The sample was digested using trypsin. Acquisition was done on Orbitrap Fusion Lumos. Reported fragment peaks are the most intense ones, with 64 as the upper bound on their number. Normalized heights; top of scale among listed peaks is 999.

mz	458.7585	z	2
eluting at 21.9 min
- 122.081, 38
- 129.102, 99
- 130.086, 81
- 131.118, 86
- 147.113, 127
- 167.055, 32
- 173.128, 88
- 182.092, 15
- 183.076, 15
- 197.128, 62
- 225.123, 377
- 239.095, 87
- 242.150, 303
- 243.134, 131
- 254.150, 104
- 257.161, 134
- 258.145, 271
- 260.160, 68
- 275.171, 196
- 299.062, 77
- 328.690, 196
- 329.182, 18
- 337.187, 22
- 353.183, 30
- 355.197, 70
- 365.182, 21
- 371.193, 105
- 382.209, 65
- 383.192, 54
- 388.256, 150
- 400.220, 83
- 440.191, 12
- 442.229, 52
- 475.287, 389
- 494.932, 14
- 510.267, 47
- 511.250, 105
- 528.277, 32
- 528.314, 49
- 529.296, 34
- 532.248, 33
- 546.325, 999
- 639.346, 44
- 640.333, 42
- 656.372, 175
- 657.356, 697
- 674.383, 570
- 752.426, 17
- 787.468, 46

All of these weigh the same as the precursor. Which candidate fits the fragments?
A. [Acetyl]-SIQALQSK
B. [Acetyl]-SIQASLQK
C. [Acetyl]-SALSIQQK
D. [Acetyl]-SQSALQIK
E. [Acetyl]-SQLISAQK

The answer is B. Matched b and y ions per candidate: 8 for A, 10 for B, 3 for C, 3 for D and 5 for E.

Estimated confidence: secure
Peak assignments: 147.11 y(1)+ | 275.17 y(2)+ | 388.26 y(3)+ | 475.29 y(4)+ | 546.33 y(5)+ | 674.38 y(6)+ | 787.47 y(7)+ | 243.13 b(2)+ | 371.19 b(3)+ | 442.23 b(4)+ | 129.10 y(1)-H2O+ | 130.09 y(1)-NH3+ | 257.16 y(2)-H2O+ | 258.15 y(2)-NH3+ | 528.31 y(5)-H2O+ | 529.30 y(5)-NH3+ | 656.37 y(6)-H2O+ | 657.36 y(6)-NH3+ | 328.69 y(6)-H2O++ | 329.18 y(6)-NH3++ | 225.12 b(2)-H2O+ | 353.18 b(3)-H2O+ | 511.25 b(5)-H2O+ | 242.15 int IQ | 400.22 int IQAS